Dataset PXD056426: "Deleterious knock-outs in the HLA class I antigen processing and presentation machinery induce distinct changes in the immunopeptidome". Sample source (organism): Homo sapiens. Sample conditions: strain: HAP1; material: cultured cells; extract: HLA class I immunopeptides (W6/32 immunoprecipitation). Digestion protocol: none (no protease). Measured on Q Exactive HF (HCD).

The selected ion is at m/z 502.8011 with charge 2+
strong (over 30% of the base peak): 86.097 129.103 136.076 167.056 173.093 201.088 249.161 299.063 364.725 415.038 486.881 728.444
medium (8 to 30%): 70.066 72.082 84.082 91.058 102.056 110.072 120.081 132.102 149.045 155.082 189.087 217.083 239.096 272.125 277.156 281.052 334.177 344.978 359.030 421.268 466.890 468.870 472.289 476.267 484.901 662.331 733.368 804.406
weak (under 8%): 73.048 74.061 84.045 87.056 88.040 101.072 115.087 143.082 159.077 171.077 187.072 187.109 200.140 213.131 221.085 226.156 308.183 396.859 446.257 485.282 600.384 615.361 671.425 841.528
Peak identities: 70.07 [Imm-P], 84.08 [Imm-K-NH3], 86.10 [Imm-L/I], 132.10 [y1], 136.08 [Imm-Y], 249.16 [a2], 277.16 [b2], 334.18 [b3], 364.73 [y7^2+], 421.27 [y8^2+], 472.29 [y4], 600.38 [y5], 671.43 [y6], 728.44 [y7], 841.53 [y8]
Proposed peptide: YLGAKPRSL
Confidence in the match: near certain
Alternatives: none
Molecular formula: C46H77N13O12
Monoisotopic mass: 1003.5815 Da
Precursor error: +6.1 ppm
Intensity explained: 32%
Bond coverage: 6 of 8
From protein: RNA-binding protein 38 (RBM38, Q9H0Z9)
Position in protein: 110-118
Observed mass: 1003.588 Da